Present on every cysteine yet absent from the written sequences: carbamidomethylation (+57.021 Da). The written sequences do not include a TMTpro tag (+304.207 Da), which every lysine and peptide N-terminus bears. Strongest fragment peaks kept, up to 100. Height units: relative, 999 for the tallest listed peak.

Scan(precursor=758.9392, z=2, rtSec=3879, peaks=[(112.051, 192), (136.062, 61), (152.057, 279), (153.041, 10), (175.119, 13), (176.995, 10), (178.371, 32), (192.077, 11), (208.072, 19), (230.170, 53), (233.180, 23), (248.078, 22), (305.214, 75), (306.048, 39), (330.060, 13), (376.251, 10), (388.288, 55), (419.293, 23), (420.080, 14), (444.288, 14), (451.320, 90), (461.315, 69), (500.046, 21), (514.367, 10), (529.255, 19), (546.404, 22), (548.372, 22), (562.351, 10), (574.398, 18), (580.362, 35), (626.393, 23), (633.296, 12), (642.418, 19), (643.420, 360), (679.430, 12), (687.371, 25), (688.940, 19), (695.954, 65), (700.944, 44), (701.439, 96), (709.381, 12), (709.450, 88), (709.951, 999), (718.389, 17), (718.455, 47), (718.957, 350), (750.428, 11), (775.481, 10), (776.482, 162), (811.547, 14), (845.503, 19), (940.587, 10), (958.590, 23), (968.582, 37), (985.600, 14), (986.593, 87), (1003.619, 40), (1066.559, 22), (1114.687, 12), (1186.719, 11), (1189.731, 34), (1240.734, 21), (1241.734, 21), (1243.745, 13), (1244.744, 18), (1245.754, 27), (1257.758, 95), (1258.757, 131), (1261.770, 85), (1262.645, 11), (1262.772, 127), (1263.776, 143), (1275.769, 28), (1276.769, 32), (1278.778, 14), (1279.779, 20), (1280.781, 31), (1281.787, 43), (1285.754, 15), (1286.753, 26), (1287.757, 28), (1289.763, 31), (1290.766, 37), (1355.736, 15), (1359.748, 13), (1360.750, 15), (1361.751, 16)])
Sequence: RLS(+79.97)PVEK (99%)
Modified residues: phosphorylation on S3
Error: -2.2 ppm
Matched intensity: 39%
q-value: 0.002
Organism: Mus musculus
Measured neutral mass: 1515.864 Da
Stretches of unproven order: none
Annotated peaks: 451.32 [y1]; 580.36 [y2]; 679.43 [y3]; 776.48 [y4]; 461.32 [b1]; 574.40 [b2]; 1066.56 [b6]; 562.35 [y2-H2O]; 845.50 [y5-H3PO4]; 958.59 [y6-H3PO4]; 643.42 [b3-H3PO4]; 968.58 [b6-H3PO4]; 546.40 [a2]; 709.95 [parent-H3PO4^2]; 750.43 [parent-NH3^2]; 305.21 [cleaved tag]

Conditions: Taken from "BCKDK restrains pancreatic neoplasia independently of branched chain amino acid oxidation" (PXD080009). Organism(s): Mus musculus. Sample details: material: pancreas tissue; extract: phosphopeptide enrichment (Fe-NTA). The proteins were cleaved with trypsin. Fragmentation: HCD; instrument: Orbitrap Fusion Lumos.